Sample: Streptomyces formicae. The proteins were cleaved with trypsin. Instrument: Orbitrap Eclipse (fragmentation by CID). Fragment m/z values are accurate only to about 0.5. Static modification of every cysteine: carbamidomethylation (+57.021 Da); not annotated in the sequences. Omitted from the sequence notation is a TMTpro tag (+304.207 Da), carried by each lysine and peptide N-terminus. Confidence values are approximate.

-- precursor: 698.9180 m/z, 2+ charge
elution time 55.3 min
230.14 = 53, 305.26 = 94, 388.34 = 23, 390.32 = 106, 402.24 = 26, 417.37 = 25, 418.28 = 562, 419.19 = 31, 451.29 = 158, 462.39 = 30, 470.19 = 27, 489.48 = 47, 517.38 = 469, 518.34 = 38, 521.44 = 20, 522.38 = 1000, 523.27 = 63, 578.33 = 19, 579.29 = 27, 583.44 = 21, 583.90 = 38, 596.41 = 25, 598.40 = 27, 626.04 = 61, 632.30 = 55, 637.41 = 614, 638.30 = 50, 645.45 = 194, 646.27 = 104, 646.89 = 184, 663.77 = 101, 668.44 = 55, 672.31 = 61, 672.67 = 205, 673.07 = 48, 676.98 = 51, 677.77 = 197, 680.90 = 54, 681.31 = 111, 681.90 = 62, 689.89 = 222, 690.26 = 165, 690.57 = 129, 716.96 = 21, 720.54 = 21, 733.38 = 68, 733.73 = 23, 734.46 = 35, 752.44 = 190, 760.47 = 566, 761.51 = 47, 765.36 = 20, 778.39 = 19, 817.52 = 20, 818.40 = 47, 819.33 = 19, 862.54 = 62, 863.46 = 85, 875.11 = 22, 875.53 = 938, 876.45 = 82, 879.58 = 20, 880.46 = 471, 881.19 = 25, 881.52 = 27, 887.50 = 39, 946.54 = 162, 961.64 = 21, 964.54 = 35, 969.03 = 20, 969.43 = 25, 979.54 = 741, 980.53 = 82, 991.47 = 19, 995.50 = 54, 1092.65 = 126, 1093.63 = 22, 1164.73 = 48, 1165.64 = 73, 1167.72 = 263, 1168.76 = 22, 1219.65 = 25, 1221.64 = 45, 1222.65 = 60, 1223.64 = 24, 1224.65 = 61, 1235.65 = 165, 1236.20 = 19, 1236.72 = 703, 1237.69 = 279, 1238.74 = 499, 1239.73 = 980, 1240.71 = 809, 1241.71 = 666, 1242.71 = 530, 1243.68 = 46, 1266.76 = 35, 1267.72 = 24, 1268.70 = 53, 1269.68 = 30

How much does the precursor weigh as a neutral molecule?
Computed: 1395.821 Da. Method: (m/z − 1.00728) × 2.

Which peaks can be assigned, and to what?
390.32 is a1; 418.28 is b1; 419.19 is b1 iso1; 451.29 is y1; 489.48 is a2; 517.38 is b2; 518.34 is b2 iso1; 522.38 is y2; 523.27 is y2 iso1; 637.41 is y3; 638.30 is y3 iso1; 645.45 is b3; 646.27 is b3 iso1; 689.89 is precursor-H2O++; 752.44 is y4; 760.47 is b4; 761.51 is b4 iso1; 862.54 is y5-H2O; 863.46 is y5-NH3; 875.53 is b5; 876.45 is b5 iso1; 880.46 is y5; 946.54 is b6; 961.64 is y6-H2O; 979.54 is y6; 980.53 is y6 iso1

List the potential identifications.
{"LVQDDAK": "99%"}

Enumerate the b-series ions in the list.
b1, b2, b3, b4, b5 and b6.